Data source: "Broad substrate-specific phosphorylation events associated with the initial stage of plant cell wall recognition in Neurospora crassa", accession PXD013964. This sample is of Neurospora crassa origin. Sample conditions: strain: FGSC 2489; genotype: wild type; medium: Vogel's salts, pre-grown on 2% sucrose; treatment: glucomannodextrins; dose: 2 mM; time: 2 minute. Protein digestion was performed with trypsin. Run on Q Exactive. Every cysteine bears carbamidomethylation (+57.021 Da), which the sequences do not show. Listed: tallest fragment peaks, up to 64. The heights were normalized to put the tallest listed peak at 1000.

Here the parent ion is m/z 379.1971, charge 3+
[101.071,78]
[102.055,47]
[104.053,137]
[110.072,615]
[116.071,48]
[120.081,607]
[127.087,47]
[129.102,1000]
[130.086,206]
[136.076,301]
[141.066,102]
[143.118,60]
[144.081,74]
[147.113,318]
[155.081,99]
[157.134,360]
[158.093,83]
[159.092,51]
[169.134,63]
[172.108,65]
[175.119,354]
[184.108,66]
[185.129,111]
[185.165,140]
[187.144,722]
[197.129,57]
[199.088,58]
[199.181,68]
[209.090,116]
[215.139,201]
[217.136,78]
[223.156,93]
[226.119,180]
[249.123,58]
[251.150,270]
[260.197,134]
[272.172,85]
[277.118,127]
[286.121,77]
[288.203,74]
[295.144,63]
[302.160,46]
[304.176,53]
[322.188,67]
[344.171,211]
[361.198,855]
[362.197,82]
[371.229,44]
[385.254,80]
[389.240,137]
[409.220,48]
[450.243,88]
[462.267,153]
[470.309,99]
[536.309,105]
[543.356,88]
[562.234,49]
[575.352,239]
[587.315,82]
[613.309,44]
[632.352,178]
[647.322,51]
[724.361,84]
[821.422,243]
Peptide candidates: no confident match
Measured neutral mass: 1134.569 Da